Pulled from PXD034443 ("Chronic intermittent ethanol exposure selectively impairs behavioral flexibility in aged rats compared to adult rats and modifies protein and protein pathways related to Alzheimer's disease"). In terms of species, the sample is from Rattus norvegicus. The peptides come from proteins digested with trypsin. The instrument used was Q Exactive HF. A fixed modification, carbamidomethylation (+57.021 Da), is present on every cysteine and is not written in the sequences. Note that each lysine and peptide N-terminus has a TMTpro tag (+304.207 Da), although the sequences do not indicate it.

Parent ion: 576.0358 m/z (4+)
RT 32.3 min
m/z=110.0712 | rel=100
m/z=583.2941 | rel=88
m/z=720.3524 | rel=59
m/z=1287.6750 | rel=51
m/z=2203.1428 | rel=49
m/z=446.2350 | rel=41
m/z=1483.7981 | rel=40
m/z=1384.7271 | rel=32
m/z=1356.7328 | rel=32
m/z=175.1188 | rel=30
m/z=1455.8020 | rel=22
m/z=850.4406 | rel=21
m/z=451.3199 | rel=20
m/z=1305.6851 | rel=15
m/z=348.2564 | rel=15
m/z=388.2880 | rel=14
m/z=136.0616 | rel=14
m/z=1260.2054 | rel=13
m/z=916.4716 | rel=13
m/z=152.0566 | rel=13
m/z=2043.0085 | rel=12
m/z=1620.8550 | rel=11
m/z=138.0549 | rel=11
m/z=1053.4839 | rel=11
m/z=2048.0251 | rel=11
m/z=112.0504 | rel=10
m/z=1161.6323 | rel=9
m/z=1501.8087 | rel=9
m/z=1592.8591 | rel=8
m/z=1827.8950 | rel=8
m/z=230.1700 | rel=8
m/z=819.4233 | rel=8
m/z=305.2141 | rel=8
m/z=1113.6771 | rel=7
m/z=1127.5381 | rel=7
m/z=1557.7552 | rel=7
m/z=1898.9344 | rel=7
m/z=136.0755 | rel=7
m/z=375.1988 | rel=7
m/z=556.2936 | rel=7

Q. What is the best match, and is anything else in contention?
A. AGGRPPSYAGS[+79.9663]PVHHAAER (0.95)

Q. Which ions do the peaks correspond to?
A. immonium H (110.0712), y5 (583.2941), y6 (720.3524), b11-H3PO4 (1287.6750), y4 (446.2350), b13-H3PO4 (1483.7981), b12-H3PO4 (1384.7271), y1 (175.1188), a1 (348.2564), y8 (916.4716), b14-H3PO4 (1620.8550), b9 (1161.6323), y18-H3PO4 (1827.8950), y7 (819.4233), whole tag (305.2141), y15-H3PO4 (1557.7552), immonium Y (136.0755), y3 (375.1988)

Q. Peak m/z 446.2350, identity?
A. m/z 446.2350 corresponds to y4, i.e. the last 4 residues (AAER), charge 1+.

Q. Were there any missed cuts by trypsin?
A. There are none.

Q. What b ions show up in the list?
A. b9.